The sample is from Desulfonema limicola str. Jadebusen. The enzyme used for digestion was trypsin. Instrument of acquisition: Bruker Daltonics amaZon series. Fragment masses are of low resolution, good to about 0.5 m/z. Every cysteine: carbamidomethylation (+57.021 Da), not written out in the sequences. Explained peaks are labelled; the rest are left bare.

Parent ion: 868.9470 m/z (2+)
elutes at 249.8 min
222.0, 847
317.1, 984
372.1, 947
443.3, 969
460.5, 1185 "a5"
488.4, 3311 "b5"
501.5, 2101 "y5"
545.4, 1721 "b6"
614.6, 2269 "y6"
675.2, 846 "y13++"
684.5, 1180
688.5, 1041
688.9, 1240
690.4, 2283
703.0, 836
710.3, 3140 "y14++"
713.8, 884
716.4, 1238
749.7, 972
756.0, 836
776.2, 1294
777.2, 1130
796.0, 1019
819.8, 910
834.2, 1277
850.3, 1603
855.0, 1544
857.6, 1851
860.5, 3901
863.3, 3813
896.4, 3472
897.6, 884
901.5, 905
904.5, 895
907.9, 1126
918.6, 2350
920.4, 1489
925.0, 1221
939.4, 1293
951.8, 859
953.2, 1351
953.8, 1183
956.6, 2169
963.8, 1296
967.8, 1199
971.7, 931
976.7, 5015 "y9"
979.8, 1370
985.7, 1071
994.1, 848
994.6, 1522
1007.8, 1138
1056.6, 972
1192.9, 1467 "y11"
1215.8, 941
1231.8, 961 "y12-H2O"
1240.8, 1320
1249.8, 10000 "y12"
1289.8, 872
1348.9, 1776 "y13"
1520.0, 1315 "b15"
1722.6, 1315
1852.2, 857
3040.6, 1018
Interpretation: FGIAVGSECMAILAVAK
Estimated confidence: 0.99
Alternative assignments: none
Mods: only the fixed ones; Molecular formula: C77H129N19O22S2; Theoretical neutral mass: 1735.9001 Da; Precursor mass error: -11.9 ppm; Matched intensity: 34%; Organism: Desulfonema limicola; Order not fixed by the main ion series: F1-I3, S7-E8, C9-A11, L13-V15, A16-K17